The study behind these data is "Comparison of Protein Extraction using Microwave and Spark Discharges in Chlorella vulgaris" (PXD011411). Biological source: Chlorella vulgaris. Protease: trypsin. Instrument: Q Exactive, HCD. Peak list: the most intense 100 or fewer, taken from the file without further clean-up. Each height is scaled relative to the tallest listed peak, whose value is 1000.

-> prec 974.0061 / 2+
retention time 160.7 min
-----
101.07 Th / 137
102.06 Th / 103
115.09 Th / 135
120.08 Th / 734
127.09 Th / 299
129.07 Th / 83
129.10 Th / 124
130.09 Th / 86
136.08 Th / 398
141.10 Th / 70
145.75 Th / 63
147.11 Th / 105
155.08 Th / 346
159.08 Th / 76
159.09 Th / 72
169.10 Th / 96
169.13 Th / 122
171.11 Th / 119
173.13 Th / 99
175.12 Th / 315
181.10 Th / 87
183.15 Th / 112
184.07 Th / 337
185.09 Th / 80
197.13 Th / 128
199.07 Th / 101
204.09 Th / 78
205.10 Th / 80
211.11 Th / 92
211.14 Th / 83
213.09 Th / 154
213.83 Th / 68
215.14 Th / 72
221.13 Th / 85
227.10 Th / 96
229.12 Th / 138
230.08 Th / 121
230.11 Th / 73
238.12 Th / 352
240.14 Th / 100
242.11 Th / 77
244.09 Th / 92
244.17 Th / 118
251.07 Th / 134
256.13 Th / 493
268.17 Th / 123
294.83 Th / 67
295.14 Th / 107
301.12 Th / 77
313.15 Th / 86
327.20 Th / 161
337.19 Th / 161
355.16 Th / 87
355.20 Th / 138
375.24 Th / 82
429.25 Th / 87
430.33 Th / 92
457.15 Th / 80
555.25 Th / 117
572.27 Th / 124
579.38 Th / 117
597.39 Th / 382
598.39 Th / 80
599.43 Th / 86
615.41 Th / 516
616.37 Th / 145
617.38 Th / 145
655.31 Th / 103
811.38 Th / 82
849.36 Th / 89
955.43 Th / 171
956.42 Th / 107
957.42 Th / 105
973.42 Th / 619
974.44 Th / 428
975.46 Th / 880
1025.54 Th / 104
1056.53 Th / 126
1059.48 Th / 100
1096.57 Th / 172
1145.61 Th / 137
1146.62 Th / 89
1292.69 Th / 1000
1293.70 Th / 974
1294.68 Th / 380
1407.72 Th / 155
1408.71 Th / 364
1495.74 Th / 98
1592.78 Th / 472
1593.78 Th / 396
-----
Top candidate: GPTVGQDPVAFFDQLLSR [very strong, 99%]
Modifications: none | Elemental formula: C88H135N23O27 | Theoretical neutral mass: 1945.9898 Da | Taxon: Chlorella vulgaris
What each peak is: Imm-Q (101.07), Imm-F (120.08), a2 (127.09), b2 (155.08), y1 (175.12), b3-H2O (238.12), b3 (256.13), internal PVA (268.17), a4 (327.20), b4-H2O (337.19), b4 (355.20), y3 (375.24), y5 (616.37), b7 (655.31), y8 (1025.54), y9 (1096.57), y11 (1292.69), y11 iso1 (1293.70), y12 (1407.72), y14 (1592.78), y14 iso1 (1593.78)